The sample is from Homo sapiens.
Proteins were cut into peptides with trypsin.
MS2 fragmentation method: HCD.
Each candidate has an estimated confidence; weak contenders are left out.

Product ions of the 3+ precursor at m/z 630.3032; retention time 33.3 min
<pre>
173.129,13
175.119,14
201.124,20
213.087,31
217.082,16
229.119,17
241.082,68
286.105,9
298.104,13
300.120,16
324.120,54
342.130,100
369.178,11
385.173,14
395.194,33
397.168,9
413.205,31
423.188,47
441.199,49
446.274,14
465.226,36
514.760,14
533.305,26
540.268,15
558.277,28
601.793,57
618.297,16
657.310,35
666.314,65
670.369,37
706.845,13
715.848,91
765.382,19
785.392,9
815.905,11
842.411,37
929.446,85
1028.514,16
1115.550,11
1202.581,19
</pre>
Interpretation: [Acetyl]-TDTVVESSVSGDHSGTLR (0.99)
PTMs: acetylation on the N-terminus; Calculated monoisotopic mass: 1887.8810 Da; Error: +3.6 ppm; Bonds covered: 14 of 17; Protein: Rho guanine nucleotide exchange factor 38 (ARHGEF38, Q9NXL2); Protein positions: 34-51; Stretches of unproven order: T1-D2, G15-L17
Peak assignments:
| m/z | ion |
|---|---|
| 173.129 | int. TV-CO |
| 175.119 | y1 |
| 201.124 | int. TV |
| 217.082 | int. DT |
| 229.119 | int. VE |
| 241.082 | b2-H2O |
| 342.130 | b3-H2O |
| 441.199 | b4-H2O |
| 446.274 | y4 |
| 465.226 | y9^2 |
| 514.760 | y10^2 |
| 533.305 | y5 |
| 540.268 | b5-H2O |
| 558.277 | b5 |
| 601.793 | y12^2 |
| 657.310 | y13-H2O^2 |
| 666.314 | y13^2 |
| 670.369 | y6 |
| 706.845 | y14-H2O^2 |
| 715.848 | y14^2 |
| 765.382 | y15^2 |
| 785.392 | y7 |
| 815.905 | y16^2 |
| 842.411 | y8 |
| 929.446 | y9 |
| 1028.514 | y10 |
| 1115.550 | y11 |
| 1202.581 | y12 |